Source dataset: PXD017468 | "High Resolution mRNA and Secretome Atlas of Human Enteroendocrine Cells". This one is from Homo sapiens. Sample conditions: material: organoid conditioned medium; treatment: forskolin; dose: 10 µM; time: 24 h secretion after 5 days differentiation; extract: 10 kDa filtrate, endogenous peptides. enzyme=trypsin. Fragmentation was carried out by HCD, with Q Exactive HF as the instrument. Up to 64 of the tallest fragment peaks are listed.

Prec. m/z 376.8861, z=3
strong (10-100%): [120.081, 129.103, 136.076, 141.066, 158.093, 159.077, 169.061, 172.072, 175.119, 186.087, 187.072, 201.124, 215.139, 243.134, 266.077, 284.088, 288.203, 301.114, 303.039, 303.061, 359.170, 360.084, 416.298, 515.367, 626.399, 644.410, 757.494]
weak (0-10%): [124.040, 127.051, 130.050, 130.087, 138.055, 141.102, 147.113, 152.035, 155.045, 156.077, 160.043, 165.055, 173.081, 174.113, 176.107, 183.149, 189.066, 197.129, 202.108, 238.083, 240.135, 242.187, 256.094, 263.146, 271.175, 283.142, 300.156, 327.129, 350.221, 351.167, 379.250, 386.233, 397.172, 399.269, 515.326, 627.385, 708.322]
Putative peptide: ANGELEVKIR [confident, 99%]
Elemental formula: C48H85N15O16 | Theoretical neutral mass: 1127.6299 Da | Intensity explained: 55% | Bond coverage: 7 of 9 | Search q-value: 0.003 | Source protein: Keratin, type I cytoskeletal 19 (KRT19, P08727) | Species: Homo sapiens
Marked peaks: 158.093: a2 | 159.077: int(GE-CO) | 169.061: b2-NH3 | 172.072: int(NG) | 175.119: y1 | 186.087: b2 | 187.072: int(GE) | 215.139: int(EL-CO) | 242.187: int(KI) | 243.134: int(EL) | 271.175: y2-NH3 | 288.203: y2 | 300.156: int(GEL) | 301.114: int(NGE) | 379.250: y6^2+ | 399.269: y3-NH3 | 416.298: y3 | 515.367: y4 | 626.399: y5-H2O | 627.385: y5-NH3 | 644.410: y5 | 757.494: y6